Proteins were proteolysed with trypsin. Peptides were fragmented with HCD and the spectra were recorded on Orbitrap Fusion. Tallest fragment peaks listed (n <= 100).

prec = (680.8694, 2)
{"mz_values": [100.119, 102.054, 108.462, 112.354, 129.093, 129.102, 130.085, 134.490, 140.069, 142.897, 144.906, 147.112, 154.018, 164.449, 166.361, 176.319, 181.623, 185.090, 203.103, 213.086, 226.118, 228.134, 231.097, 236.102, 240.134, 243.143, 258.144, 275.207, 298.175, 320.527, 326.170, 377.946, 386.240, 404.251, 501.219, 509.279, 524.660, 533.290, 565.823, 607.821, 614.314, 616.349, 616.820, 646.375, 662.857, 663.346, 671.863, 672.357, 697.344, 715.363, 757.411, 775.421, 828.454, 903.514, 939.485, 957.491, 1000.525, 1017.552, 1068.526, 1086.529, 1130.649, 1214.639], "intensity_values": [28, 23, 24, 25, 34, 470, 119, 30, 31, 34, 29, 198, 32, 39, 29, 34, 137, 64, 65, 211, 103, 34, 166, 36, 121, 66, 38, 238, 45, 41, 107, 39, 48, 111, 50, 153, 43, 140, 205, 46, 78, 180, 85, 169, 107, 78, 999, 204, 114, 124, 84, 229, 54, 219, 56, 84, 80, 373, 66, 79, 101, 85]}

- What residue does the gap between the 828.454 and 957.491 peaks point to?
  The gap amounts to 129.037; the matching residue is glutamate (E) at residue mass 129.043.

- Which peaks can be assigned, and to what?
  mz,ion
102.054,a1
129.102,y1-H2O
130.085,y1-NH3
147.112,y1
203.103,a2
213.086,b2-H2O
228.134,int(IN)
231.097,b2
240.134,int(KE-H2O)
243.143,int(NK)
258.144,int(KE)
275.207,y2
326.170,b3-H2O
386.240,y3-H2O
404.251,y3
501.219,int(EIEE)
509.279,y8(2+)
533.290,y4
565.823,y9(2+)
607.821,b10(2+)
616.349,y10(2+)
646.375,y5
671.863,parent-H2O(2+)
672.357,parent-NH3(2+)
697.344,b6-H2O
715.363,b6
757.411,y6-H2O
775.421,y6
828.454,b7
903.514,y7
939.485,b8-H2O
957.491,b8
1000.525,y8-NH3
1017.552,y8
1068.526,b9-H2O
1086.529,b9
1130.649,y9
1214.639,b10

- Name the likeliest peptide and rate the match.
  ETINKEIEEKK, high, 99%